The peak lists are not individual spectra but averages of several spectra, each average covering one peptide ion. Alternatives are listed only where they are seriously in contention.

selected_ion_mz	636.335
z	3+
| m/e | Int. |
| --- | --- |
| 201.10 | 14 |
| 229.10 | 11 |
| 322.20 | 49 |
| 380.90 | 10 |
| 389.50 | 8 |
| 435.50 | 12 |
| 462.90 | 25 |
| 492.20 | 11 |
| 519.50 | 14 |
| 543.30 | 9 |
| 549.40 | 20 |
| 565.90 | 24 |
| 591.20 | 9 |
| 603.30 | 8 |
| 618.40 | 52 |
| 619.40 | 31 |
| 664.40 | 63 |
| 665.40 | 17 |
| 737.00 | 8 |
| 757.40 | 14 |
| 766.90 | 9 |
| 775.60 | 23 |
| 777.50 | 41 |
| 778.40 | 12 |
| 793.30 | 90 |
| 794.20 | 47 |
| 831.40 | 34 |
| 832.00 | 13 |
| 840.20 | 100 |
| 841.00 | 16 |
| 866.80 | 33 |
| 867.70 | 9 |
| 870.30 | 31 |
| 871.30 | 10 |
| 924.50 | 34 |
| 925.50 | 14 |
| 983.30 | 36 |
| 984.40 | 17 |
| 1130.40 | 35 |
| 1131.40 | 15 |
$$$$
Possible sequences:
1) DIEGQDVLLFIDNIFR, 99%
Monoisotopic mass: 1905.9836 Da
Explained intensity: 77%
Cleavages seen: 12 of 15
Source protein: ATP synthase subunit beta, mitochondrial (atp2, P22068)
Residues: 291-306
Protein's organism: Schizosaccharomyces pombe
Residues the ladder does not order: D1-I2, G4-Q5, D6-V7
Assignments: 201.10: a2, 229.10: b2, 322.20: y2, 389.50: y6²⁺, 435.50: y3 or b8²⁺, 462.90: y7²⁺, 492.20: b9²⁺, 519.50: y8²⁺, 543.30: b5, 549.40: y4, 565.90: b10²⁺, 664.40: y5, 665.40: y5 M+1, 737.00: b13²⁺, 757.40: b7, 775.60: y13²⁺, 777.50: y6, 778.40: y6 M+1, 793.30: b14²⁺, 840.20: y14²⁺, 866.80: b15²⁺, 870.30: b8, 871.30: b8 M+1, 924.50: y7, 925.50: y7 M+1, 983.30: b9, 984.40: b9 M+1, 1130.40: b10, 1131.40: b10 M+1

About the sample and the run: The sample was obtained from Schizosaccharomyces pombe. Fragmentation was carried out by CID. Fragment tolerance: 0.5 m/z.